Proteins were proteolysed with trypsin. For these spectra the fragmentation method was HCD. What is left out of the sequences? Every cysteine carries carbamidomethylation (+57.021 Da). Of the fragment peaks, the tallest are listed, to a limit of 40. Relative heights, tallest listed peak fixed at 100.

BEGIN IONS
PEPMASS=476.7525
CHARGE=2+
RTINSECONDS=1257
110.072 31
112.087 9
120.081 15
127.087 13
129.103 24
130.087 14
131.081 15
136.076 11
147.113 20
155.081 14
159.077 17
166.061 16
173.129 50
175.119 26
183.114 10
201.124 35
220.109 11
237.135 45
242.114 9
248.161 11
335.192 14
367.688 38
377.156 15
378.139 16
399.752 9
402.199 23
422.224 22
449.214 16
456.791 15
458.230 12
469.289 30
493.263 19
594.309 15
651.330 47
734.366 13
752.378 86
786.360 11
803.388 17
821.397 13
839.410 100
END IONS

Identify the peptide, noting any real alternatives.
ISTGTASSTK [0.99]

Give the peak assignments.
839.410 = y_9, 752.378 = y_8, 173.129 = a_2, 651.330 = y_7, 367.688 = y_8-H2O++, 201.124 = b_2, 129.103 = y_1-H2O, 422.224 = y_4, 147.113 = y_1, 493.263 = y_5, 159.077 = internal-TG, 594.309 = y_6, 131.081 = internal-TG-CO, 335.192 = y_3, 130.087 = y_1-NH3, 734.366 = y_8-H2O, 821.397 = y_9-H2O, 248.161 = y_2, 183.114 = b_2-H2O

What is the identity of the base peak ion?
Peak at m/z 839.410, assigned y_9: the last 9 residues (STGTASSTK), charge 1+.

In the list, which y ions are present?
y1, y2, y3, y4, y5, y6, y7, y8 and y9.